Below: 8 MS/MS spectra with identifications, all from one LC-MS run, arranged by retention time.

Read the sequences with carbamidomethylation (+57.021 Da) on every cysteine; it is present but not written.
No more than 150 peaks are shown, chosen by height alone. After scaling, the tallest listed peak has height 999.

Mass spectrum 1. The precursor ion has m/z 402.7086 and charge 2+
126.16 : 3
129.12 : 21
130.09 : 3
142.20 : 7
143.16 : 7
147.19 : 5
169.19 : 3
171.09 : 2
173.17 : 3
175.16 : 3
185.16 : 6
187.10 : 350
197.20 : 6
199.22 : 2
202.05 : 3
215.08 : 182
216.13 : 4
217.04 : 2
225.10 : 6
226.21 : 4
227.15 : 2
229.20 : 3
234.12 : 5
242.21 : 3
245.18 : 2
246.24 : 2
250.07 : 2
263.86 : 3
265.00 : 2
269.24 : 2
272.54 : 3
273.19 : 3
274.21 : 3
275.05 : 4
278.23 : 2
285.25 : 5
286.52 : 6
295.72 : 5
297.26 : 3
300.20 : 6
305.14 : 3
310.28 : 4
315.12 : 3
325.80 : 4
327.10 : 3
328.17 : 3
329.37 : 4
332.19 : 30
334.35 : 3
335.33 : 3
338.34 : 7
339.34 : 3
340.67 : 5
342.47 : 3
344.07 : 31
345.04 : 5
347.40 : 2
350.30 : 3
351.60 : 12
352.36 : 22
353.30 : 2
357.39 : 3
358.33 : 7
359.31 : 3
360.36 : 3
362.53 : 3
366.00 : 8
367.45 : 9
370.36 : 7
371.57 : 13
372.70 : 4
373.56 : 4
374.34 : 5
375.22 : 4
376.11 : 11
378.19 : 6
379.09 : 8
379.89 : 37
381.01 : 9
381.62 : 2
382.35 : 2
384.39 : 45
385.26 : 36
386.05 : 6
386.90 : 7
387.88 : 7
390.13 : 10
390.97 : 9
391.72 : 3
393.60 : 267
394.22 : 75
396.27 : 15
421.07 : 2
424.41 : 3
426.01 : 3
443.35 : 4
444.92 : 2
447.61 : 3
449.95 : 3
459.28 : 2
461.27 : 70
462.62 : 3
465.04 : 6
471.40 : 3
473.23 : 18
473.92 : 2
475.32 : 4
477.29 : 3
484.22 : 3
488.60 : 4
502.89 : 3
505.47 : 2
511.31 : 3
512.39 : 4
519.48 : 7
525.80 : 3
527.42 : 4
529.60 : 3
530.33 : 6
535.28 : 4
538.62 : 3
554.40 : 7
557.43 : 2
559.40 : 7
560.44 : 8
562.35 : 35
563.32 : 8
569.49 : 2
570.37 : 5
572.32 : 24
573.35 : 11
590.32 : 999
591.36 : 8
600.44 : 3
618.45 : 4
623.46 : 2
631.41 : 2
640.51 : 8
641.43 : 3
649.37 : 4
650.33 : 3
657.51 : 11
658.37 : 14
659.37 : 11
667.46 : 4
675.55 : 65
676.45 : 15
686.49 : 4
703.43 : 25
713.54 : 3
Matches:
  TLEEGQK (99%)
Peak identities: {"332.19": "y3", "461.27": "y4", "590.32": "y5", "703.43": "y6", "352.36": "y6++", "215.08": "b2", "344.07": "b3", "129.12": "y1-H2O", "572.32": "y5-H2O", "187.10": "a2", "393.60": "precursor-H2O++", "573.35": "y5-H2O isotope", "591.36": "y5 isotope"}

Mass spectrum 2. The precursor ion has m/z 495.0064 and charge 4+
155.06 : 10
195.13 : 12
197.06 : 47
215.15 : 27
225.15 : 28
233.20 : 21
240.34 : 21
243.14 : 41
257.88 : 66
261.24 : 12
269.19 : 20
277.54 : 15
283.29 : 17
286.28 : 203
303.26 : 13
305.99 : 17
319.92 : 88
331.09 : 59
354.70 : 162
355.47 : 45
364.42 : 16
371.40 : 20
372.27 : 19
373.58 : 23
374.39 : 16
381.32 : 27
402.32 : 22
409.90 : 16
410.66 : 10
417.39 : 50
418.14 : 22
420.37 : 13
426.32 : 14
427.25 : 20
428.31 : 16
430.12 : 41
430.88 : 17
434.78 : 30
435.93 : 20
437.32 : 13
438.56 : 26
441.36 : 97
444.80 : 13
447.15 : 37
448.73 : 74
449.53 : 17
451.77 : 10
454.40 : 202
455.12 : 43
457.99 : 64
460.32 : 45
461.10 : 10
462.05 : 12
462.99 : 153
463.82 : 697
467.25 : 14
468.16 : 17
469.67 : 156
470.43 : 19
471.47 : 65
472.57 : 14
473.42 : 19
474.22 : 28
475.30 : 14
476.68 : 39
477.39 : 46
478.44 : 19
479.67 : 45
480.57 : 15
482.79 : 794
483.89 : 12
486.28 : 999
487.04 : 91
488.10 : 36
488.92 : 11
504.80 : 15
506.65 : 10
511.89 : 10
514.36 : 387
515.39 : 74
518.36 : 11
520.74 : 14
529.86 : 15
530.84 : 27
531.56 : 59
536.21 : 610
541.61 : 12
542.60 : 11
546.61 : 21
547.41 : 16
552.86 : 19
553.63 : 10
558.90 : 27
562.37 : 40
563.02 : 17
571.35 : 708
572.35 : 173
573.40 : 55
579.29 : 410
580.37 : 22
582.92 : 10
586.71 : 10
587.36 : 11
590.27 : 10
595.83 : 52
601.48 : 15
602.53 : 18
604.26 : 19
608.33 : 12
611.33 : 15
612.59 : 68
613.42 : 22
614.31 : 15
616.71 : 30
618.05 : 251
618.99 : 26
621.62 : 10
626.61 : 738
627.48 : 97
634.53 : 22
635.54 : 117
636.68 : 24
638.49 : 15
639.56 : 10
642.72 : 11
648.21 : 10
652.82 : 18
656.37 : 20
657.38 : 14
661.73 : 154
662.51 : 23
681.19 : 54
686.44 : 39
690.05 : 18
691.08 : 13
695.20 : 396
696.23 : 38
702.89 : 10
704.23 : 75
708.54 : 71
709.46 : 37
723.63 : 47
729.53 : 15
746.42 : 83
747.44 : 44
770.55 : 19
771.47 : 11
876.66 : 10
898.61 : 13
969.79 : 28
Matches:
  ELEKRPYAPGQHGPNQR (99%)
Peak identities: {"514.36": "y4", "661.73": "y12++", "441.36": "y12+++", "536.21": "y14+++", "579.29": "y15+++", "243.14": "b2", "635.54": "b11++", "469.67": "b12+++", "225.15": "b2-H2O", "319.92": "b5-H2O++", "626.61": "b11-H2O++", "215.15": "a2", "286.28": "y5++ or y2-NH3", "354.70": "y6++ or y10+++", "571.35": "y5 or b10++", "515.39": "y4 isotope"}

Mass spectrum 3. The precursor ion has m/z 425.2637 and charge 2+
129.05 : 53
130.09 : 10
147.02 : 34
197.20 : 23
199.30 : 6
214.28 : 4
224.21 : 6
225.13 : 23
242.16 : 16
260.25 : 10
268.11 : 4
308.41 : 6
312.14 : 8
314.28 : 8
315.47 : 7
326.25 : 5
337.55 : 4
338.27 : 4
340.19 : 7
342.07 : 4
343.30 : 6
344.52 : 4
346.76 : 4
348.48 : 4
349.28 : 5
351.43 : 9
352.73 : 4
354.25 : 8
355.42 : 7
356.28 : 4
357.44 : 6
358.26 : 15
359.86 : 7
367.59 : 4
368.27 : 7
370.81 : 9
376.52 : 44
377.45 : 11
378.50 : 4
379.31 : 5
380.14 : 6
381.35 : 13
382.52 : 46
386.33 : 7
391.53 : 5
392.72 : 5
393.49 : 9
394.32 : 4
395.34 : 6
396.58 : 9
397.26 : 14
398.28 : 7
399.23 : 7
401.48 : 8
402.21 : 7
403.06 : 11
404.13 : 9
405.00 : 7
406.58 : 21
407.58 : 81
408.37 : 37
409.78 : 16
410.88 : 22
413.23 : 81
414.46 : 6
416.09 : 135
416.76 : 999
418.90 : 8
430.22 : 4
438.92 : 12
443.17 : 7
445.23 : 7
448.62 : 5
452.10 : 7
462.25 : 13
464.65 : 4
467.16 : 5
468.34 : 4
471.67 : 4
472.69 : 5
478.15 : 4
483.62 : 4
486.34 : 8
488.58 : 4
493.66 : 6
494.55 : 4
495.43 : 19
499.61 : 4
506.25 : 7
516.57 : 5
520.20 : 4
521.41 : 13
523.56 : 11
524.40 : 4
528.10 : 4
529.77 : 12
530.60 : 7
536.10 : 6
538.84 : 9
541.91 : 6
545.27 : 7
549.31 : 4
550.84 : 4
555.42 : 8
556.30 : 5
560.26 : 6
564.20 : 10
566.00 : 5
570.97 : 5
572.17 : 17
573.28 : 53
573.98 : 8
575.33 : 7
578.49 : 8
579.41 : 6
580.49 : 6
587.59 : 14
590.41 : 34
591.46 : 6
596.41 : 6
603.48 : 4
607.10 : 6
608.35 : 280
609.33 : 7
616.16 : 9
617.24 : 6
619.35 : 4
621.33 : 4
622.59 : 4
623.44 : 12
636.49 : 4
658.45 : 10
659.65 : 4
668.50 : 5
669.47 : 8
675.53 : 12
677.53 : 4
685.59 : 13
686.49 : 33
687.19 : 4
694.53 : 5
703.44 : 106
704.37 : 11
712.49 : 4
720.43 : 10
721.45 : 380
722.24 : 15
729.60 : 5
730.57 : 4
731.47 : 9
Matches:
  KLSNFLK (99%)
Peak identities: {"147.02": "y1", "608.35": "y5", "721.45": "y6", "703.44": "b6", "129.05": "y1-H2O", "225.13": "b2-NH3", "573.28": "b5-NH3", "686.49": "b6-NH3", "416.09": "precursor-H2O++", "609.33": "y5 isotope", "704.37": "b6 isotope"}

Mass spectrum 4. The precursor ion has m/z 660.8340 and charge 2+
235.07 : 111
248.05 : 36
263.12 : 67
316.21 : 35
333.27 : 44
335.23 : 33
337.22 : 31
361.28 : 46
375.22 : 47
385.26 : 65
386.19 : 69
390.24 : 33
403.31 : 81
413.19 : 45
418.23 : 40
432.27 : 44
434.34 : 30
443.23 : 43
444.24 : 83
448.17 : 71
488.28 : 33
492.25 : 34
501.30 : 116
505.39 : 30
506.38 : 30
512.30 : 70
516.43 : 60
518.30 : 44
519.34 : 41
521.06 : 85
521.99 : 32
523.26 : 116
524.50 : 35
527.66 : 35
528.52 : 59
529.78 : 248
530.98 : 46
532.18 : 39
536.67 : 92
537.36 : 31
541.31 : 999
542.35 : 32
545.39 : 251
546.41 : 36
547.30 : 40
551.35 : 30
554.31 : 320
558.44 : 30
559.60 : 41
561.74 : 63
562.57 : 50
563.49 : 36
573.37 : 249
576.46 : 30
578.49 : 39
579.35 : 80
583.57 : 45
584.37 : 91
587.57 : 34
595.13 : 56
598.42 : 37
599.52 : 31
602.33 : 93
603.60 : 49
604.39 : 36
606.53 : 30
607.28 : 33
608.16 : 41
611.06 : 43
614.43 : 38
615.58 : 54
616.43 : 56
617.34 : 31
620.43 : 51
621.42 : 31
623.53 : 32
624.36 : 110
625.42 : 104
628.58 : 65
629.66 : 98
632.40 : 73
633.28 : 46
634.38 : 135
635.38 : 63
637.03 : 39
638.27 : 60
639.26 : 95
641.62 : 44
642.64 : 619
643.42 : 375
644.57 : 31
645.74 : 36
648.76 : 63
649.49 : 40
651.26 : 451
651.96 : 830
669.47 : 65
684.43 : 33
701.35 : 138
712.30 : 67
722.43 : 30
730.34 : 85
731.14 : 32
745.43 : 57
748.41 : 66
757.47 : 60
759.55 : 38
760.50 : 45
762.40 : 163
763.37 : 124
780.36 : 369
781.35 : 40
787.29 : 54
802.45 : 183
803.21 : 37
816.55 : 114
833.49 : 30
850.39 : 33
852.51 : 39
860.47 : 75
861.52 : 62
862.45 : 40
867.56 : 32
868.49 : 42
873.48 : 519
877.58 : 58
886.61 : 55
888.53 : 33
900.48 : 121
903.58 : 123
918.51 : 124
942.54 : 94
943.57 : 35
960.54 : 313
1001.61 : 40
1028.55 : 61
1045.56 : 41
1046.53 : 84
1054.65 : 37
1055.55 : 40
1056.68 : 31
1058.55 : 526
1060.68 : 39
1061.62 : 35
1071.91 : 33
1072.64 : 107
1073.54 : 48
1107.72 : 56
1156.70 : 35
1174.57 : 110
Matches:
  YVGQGFQPPAEK (99%)
Peak identities: {"444.24": "y4", "541.31": "y5", "669.47": "y6", "816.55": "y7", "873.48": "y8", "1001.61": "y9", "501.30": "y9++", "1058.55": "y10", "529.78": "y10++", "579.35": "y11++", "263.12": "b2", "448.17": "b4", "780.36": "b7", "1045.56": "b10", "1174.57": "b11", "523.26": "y5-H2O", "488.28": "b5-NH3", "634.38": "b6-H2O", "762.40": "b7-H2O", "1028.55": "b10-NH3", "235.07": "a2", "624.36": "a6", "651.96": "precursor-H2O++", "542.35": "y5 isotope", "781.35": "b7 isotope"}

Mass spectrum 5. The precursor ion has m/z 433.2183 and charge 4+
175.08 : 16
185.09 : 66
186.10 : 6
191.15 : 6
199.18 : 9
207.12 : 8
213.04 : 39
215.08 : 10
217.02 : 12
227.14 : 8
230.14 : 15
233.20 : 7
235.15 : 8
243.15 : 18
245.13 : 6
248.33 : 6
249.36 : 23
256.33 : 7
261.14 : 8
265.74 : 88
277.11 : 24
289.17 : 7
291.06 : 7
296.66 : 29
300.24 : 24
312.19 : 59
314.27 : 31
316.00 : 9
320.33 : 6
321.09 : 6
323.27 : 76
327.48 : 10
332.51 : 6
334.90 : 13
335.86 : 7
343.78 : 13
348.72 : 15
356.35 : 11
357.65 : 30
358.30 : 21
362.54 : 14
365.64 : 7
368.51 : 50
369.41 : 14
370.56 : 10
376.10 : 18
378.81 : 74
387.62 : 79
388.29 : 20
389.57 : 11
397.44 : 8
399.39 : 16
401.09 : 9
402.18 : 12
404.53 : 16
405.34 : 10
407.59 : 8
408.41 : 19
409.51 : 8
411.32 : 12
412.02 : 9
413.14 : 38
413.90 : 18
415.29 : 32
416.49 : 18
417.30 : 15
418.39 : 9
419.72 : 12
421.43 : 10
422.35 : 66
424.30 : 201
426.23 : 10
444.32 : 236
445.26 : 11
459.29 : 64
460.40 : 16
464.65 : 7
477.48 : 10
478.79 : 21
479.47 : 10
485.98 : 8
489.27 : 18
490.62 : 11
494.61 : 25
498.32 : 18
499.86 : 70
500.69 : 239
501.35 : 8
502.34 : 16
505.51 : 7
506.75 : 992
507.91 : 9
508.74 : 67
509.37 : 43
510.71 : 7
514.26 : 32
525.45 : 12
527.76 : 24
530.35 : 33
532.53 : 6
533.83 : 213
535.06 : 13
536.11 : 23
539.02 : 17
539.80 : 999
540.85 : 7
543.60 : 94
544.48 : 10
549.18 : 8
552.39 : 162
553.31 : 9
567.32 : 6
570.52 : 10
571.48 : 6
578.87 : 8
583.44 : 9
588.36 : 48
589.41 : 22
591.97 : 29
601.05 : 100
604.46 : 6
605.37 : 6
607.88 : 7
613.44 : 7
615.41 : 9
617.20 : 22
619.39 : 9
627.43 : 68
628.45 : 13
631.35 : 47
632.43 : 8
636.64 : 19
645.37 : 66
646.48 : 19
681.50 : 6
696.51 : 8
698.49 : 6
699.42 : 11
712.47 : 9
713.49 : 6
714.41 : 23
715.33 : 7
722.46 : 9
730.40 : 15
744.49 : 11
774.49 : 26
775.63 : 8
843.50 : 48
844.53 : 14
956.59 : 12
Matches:
  IVREESELEDAFHR (99%)
Peak identities: {"312.19": "y2", "459.29": "y3", "530.35": "y4", "265.74": "y4++", "645.37": "y5", "323.27": "y5++", "774.49": "y6", "444.32": "y7++", "508.74": "y8++", "552.39": "y9++", "506.75": "y12+++", "539.80": "y13+++", "714.41": "b6", "843.50": "b7", "422.35": "b7++", "478.79": "b8++", "601.05": "b10++", "500.69": "y12-H2O+++ or y8-NH3++", "543.60": "b9++ or y9-H2O++", "460.40": "y3 isotope", "646.48": "y5 isotope", "715.33": "b6 isotope", "775.63": "y6 isotope", "844.53": "b7 isotope"}

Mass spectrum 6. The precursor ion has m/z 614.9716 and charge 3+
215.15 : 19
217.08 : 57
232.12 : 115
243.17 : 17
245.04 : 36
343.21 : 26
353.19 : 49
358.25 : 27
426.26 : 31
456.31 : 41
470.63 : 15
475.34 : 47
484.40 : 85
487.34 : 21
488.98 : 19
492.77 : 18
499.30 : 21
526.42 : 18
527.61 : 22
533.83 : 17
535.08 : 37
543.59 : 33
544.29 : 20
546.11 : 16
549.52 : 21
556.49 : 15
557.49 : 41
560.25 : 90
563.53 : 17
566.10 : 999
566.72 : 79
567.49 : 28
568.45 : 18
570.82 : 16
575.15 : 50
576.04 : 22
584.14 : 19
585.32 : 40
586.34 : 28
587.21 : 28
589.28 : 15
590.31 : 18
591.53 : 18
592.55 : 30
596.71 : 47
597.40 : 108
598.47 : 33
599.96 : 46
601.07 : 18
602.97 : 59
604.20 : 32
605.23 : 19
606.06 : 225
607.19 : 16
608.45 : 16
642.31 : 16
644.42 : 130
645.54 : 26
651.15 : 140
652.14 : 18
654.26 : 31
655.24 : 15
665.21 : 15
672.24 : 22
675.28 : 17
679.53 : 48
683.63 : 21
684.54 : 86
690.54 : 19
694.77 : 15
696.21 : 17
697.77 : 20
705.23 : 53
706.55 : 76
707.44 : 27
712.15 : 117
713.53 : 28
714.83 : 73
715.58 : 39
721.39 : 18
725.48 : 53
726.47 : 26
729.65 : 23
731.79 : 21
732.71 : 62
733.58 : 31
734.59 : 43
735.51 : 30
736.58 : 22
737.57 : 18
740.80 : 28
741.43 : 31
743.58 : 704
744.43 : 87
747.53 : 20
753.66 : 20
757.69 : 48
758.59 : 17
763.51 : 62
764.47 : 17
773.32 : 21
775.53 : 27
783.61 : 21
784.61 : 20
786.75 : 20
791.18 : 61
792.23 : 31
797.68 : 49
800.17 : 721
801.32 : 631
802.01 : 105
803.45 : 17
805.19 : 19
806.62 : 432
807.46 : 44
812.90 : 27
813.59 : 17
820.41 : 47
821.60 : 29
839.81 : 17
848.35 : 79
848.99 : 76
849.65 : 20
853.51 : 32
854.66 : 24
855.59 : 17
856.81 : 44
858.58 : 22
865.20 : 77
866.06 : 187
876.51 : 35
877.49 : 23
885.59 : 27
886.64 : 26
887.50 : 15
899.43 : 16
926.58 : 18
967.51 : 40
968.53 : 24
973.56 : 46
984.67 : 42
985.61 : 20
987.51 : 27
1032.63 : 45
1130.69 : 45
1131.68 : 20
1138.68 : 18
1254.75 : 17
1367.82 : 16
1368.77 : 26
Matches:
  FPLGQAVYFDTEKDGR (99%)
Peak identities: {"232.12": "y2", "820.41": "y7", "967.51": "y8", "484.40": "y8++", "651.15": "y11++", "743.58": "y13++", "800.17": "y14++", "245.04": "b2", "358.25": "b3", "713.53": "b7", "876.51": "b8", "1368.77": "b12", "684.54": "b12++", "806.62": "b14++", "597.40": "b6-NH3", "566.10": "y9++ or y15+++", "598.47": "b6-NH3 isotope", "821.60": "y7 isotope", "877.49": "b8 isotope", "968.53": "y8 isotope"}

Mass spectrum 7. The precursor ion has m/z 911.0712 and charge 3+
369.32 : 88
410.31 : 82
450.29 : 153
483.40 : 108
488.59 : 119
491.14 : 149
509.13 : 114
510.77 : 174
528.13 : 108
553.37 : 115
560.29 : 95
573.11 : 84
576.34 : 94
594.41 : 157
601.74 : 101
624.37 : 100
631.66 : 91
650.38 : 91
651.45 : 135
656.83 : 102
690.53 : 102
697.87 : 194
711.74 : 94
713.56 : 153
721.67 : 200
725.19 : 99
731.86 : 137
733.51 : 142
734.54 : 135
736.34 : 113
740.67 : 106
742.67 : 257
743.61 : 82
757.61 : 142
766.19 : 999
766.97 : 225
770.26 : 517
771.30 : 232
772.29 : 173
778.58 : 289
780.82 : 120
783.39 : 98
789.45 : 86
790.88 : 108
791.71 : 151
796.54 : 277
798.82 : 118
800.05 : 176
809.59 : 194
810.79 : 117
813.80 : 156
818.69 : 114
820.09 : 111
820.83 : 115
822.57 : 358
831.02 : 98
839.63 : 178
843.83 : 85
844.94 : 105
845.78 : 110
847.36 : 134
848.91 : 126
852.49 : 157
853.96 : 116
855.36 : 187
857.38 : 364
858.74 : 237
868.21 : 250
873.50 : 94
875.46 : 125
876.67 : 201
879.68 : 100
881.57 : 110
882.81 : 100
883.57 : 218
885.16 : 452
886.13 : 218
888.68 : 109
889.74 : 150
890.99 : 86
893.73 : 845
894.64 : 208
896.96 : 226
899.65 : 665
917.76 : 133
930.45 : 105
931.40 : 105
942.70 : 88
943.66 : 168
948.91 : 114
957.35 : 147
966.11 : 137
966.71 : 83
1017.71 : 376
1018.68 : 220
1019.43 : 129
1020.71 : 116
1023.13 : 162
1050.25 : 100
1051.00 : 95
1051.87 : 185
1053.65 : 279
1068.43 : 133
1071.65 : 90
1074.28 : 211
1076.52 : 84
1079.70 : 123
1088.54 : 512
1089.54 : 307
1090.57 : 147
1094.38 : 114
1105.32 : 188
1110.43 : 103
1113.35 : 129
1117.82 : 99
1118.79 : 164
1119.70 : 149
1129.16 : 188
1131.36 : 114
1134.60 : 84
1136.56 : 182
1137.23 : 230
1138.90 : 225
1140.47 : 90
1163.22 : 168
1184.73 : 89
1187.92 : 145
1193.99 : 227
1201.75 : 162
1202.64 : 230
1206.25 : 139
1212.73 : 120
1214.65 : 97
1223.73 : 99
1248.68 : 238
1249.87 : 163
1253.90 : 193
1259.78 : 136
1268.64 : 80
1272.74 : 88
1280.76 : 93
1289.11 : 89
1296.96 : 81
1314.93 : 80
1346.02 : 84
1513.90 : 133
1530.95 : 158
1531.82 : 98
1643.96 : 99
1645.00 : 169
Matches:
  QSLMGGGFQIDNPNAIASCGCGSSFR (90%)
Peak identities: {"553.37": "y5", "713.56": "y6", "770.26": "y7", "930.45": "y8", "1017.71": "y9", "1088.54": "y10", "1272.74": "y12", "742.67": "y14++", "1079.70": "y20++", "1136.56": "y22++", "778.58": "b8", "1134.60": "b11", "1248.68": "b12", "766.19": "b15++", "1643.96": "b16", "822.57": "b16++", "1118.79": "b22++", "771.30": "y7 isotope", "1018.68": "y9 isotope", "1089.54": "y10 isotope", "1249.87": "b12 isotope"}

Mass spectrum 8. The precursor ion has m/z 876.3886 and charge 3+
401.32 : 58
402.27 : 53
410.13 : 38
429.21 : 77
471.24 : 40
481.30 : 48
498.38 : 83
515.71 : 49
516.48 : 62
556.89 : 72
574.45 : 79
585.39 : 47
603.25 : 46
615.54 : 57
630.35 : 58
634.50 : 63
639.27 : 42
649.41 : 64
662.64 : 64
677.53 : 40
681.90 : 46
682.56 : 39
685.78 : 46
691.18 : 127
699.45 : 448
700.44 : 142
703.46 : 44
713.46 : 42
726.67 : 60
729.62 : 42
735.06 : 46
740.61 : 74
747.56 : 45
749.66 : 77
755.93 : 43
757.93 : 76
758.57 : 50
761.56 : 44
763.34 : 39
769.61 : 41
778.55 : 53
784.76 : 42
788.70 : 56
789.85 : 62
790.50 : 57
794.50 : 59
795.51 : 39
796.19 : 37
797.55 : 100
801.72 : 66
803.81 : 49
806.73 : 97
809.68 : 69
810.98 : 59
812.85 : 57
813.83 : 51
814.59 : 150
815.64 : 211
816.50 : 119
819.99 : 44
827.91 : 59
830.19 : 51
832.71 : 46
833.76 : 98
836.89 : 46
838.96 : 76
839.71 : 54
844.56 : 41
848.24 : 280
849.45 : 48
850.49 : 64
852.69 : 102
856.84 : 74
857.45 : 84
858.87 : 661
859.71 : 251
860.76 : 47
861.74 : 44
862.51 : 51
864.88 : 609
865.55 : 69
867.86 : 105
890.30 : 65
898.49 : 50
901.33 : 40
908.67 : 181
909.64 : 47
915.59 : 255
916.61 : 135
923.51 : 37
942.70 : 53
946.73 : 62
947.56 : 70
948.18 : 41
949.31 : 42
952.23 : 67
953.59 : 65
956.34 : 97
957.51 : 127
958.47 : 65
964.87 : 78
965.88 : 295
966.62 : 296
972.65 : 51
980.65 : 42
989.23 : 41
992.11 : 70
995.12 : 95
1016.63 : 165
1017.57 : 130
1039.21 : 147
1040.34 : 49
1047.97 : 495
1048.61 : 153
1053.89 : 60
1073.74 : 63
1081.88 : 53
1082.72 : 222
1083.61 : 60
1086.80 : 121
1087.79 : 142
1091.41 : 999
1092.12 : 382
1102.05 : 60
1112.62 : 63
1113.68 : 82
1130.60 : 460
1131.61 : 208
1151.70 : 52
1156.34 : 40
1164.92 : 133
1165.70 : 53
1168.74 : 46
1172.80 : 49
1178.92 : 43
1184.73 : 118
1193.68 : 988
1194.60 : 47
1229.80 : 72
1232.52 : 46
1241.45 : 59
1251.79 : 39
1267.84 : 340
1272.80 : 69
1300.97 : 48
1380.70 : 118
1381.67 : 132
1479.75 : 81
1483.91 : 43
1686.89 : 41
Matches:
  ELGFSYDWDREVNTTDPEYYK (99%)
Peak identities: {"699.45": "y5", "814.59": "y6", "915.59": "y7", "1016.63": "y8", "1130.60": "y9", "1229.80": "y10", "815.64": "y13++", "908.67": "y14++", "965.88": "y15++", "1091.41": "y17++", "1164.92": "y18++", "833.76": "y20+++", "1113.68": "b9", "1112.62": "y9-H2O", "794.50": "b7-H2O", "1380.70": "b11-H2O", "1381.67": "b11-NH3", "691.18": "b11-H2O++", "1479.75": "b12-H2O", "848.24": "b14-H2O++", "797.55": "b13-H2O++ or y6-NH3", "806.73": "b13++ or y13-H2O++", "700.44": "y5 isotope", "795.51": "b7-H2O isotope", "916.61": "y7 isotope", "1017.57": "y8 isotope", "1131.61": "y9 isotope"}

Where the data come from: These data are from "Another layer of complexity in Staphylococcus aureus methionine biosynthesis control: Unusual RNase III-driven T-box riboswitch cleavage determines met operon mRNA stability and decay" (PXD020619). The sample was taken from Staphylococcus aureus subsp. aureus str. Newman. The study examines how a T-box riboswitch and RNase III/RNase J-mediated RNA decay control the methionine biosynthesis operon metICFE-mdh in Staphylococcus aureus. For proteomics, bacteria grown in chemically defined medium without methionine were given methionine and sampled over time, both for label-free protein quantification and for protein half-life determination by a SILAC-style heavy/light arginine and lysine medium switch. Digested with trypsin. Peptide fragmentation: CID. Expect fragment mass errors of up to 0.5 m/z.